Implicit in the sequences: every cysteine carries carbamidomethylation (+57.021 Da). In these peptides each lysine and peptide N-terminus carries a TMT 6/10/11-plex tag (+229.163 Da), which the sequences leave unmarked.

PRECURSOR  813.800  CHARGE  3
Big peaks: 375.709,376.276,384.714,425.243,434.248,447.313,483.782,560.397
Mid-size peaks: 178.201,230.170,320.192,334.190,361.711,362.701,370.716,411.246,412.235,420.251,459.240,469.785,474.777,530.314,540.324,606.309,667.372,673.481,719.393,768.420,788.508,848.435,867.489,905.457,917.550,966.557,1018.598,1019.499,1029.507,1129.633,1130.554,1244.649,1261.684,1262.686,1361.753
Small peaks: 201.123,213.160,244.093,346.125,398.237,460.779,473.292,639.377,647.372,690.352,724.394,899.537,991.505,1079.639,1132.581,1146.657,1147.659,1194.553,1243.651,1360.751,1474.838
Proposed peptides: {"AATGHTVVLVDQTEDILAK": 0.99}
Modified residues: only the fixed ones; Chemical formula: C102[13C]8H185N25[15N]2O34; Calculated mass: 2438.3786 Da; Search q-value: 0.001; Protein's organism: Mus musculus; Neutral mass: 2438.378 Da; Peptide ends: one end was not made by the enzyme
Matched peaks: [(201.123, "int(TV)"), (213.160, "int(VL)"), (230.170, "tag ion"), (244.093, "int(DQ)"), (334.190, "b5++"), (346.125, "int(TED)"), (375.709, "b6-H2O++"), (376.276, "y1"), (384.714, "b6++"), (425.243, "b7-H2O++"), (434.248, "b7++"), (447.313, "y2"), (473.292, "b3"), (474.777, "b8-H2O++"), (483.782, "b8++"), (530.314, "b4"), (540.324, "b9++"), (560.397, "y3"), (639.377, "a5"), (647.372, "b11++"), (667.372, "b5"), (673.481, "y4"), (768.420, "b6"), (788.508, "y5"), (867.489, "b7"), (899.537, "y6-H2O"), (917.550, "y6"), (966.557, "b8"), (1018.598, "y7"), (1079.639, "b9"), (1129.633, "y8-NH3"), (1146.657, "y8"), (1147.659, "y8 isotope"), (1244.649, "y9-NH3"), (1261.684, "y9"), (1262.686, "y9 isotope"), (1360.751, "y10"), (1361.753, "y10 isotope")]

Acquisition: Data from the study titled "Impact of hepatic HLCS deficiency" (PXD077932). The material is from Mus musculus. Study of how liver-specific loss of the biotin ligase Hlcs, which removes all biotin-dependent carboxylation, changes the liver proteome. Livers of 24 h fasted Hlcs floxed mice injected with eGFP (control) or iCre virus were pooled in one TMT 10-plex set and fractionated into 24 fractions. Sample conditions: run type: fraction series; material: liver; genotype: Hlcs floxed; time: 24 h fasted; tmt mix: eGFP-injected control and iCre-injected Hlcs liver knockout; fraction: 2. The protease used was trypsin. Mass spectrometer: Orbitrap Fusion Lumos. Fragmentation method: HCD.